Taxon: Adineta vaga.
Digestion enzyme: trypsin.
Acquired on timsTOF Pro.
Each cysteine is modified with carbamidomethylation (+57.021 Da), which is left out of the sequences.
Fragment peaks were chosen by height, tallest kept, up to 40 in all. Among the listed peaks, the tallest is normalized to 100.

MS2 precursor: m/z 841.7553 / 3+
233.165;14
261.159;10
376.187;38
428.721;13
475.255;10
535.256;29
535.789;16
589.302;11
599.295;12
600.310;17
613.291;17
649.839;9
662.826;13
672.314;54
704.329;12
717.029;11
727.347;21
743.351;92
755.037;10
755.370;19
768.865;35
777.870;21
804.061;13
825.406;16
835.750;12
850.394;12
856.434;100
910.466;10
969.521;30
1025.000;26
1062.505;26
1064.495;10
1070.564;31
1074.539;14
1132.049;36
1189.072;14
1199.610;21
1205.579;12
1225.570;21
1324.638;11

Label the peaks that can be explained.
y4 535.256
y5 +H 672.314
y6 +A 743.351
y7 +I 856.434
y7(2+) 428.721
y8 +I 969.521
y9 +T 1070.564
y9(2+) 535.789
y10 +E 1199.610
y10(2+) 600.310
y11(2+) +V 649.839
y15(2+) 910.466
y17(2+) +ND 1025.000
y18(2+) +V 1074.539
y19(2+) +D 1132.049
y19(3+) 755.037
y20(2+) +F 1205.579
y20(3+) 804.061
b2 +LF 261.159
b3 +D 376.187
b4 +V 475.255
b5 +N 589.302
b6 +D 704.329
b9 +KTE 1062.505
b10 +Y 1225.570
b10(2+) 613.291
b11 +V 1324.638
b11(2+) 662.826
b12(2+) +E 727.347
b13(2+) +T 777.870
b20(2+) 1189.072
b13-18(2+) 768.865
b14-18(2+) 825.406
a2 233.165
prec-18(3+) 835.750
y19(3+) M+1 755.370

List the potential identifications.
LFDVNDKTEYVETIIAHCIDK
Chance of being right: 0.99